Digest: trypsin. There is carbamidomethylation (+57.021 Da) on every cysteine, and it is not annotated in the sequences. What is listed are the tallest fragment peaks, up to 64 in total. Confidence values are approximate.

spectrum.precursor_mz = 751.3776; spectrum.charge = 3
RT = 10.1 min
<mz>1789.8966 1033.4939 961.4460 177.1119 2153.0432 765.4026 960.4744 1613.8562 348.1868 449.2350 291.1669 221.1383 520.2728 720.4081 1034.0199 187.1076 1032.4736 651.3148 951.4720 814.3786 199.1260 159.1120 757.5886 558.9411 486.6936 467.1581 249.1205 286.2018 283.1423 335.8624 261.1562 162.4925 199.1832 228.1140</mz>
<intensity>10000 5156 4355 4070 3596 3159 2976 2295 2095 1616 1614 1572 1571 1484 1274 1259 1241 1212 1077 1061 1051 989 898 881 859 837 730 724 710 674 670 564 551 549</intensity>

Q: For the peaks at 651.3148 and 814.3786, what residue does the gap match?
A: The two peaks differ by 163.0638; this matches tyrosine (Y), residue mass 163.0633.

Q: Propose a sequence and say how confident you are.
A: VSFENFINRLAFYMATGSGK (0.99)

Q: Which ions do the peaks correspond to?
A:
- a2, 159.1120
- b2, 187.1076
- y3, 291.1669
- y4, 348.1868
- y5, 449.2350
- y6, 520.2728
- y7, 651.3148
- y8, 814.3786
- b8, 951.4720
- y9, 961.4460
- y10, 1032.4736
- y18^2, 1033.4939
- y16, 1789.8966
- y19, 2153.0432

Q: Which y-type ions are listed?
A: y3, y4, y5, y6, y7, y8, y9, y10, y16, y18 and y19.

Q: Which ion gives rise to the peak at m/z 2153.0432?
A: For m/z 2153.0432, the assignment is y19: the last 19 residues (SFENFINRLAFYMATGSGK), charge 1+.

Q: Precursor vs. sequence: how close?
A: Calc. m/z 751.3771, error +0.6 ppm.

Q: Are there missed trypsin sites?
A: Missed cleavages: 1; C-terminal to R9.